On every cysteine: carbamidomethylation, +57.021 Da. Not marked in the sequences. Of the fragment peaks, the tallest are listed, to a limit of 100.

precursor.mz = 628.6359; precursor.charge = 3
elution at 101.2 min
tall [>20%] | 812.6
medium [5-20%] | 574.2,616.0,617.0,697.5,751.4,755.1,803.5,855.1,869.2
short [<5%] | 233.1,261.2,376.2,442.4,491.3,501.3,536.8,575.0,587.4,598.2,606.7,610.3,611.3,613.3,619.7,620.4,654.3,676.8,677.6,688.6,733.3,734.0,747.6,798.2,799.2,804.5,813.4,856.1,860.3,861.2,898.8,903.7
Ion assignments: 812.6 (y14^2+), 616.0 (y11^2+), 855.1 (b15^2+), 697.5 (y12^2+), 803.5 (y14-H2O^2+), 755.1 (y13^2+), 869.2 (y15^2+), 233.1 (a2), 261.2 (b2)
Match: FLDDYGTFDHTALVNR
ID confidence: 0.99
PTMs: none
Formula: C85H122N22O27
Calculated monoisotopic mass: 1882.8850 Da
Cleavages seen: 6 of 15
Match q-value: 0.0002

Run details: Sampled organism(s): Staphylococcus aureus subsp. aureus str. Newman. Protein cleavage by trypsin. Fragmentation by CID. Fragments were measured at unit resolution, so match them within 0.5 m/z.